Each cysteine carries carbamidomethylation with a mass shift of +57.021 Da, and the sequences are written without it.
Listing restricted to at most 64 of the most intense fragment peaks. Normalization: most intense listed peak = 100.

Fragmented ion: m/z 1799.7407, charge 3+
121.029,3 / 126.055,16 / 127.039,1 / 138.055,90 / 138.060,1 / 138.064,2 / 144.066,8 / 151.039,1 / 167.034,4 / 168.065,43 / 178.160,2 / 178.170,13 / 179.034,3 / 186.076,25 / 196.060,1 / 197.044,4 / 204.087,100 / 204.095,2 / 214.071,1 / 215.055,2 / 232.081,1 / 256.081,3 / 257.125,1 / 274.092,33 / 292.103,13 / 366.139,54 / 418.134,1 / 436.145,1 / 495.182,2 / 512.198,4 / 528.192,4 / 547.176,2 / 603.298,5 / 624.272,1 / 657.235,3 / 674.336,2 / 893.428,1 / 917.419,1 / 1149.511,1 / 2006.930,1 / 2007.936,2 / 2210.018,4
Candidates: {"AVISMLNETMNEAPEETK with an N-glycan of about 3389 Da, composition not settled, taking the precursor as the M+1 isotope peak": "90%"}
Measured neutral mass: 5396.200 Da
Fragment matches: 204.087 HexNAc | 138.055 HexNAc fragment | 366.139 HexHexNAc | 168.065 HexNAc-2H2O | 274.092 NeuAc-H2O | 186.076 HexNAc-H2O | 292.103 NeuAc | 144.066 HexNAc fragment | 603.298 y5 | 2210.018 Y1 | 528.192 Hex2HexNAc | 512.198 HexHexNAcFuc | 657.235 HexHexNAcNeuAc | 2007.936 Y0 iso1 | 674.336 y6 | 2006.930 Y0 | 1149.511 y10 | 917.419 y8

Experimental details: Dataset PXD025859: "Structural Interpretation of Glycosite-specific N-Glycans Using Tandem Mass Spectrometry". Conditions of this sample: organism: Mus musculus; material: brain; treatment: untreated; extract: C18 desalting, MAX then HILIC glycopeptide enrichment. Proteolysis was carried out with trypsin. The mass spectrometer used was Orbitrap Fusion Lumos, with HCD as the fragmentation method.